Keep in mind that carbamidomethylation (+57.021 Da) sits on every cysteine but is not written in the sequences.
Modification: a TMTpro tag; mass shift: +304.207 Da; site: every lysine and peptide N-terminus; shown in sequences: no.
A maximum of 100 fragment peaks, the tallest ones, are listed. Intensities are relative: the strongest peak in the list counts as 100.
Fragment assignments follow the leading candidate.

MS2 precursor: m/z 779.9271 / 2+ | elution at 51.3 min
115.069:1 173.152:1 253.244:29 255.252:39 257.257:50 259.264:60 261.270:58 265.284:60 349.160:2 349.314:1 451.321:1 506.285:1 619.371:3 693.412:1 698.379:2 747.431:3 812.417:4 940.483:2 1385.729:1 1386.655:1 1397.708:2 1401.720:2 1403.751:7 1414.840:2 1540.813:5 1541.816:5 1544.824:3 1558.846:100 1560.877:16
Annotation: {"451.321": "y1", "698.379": "y3", "812.417": "y4", "940.483": "y5", "506.285": "b2", "619.371": "b3", "747.431": "b4", "1558.846": "p"}
Best candidate: SNLQNCSK
Conf.: 90%
Elemental formula: C52[13C]14H113N15[15N]4O21S; Calculated monoisotopic mass: 1557.8430 Da; Precursor mass error: -2.2 ppm; Cleavages seen: 5 of 7; Neutral mass: 1557.840 Da

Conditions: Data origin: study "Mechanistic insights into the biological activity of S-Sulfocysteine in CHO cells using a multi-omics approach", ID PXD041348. Organism of origin: Cricetulus griseus. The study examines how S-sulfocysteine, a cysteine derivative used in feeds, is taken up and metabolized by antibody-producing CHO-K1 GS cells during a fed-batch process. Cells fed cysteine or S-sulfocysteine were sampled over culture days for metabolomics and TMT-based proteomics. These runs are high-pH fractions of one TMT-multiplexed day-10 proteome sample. Conditions of this sample: run type: fraction series; strain: CHO-K1 GS; material: cells; extract: tryptic peptides, high pH reversed-phase fraction; fraction: fraction 3. Cleaved with trypsin. Note that the instrument was timsTOF Pro.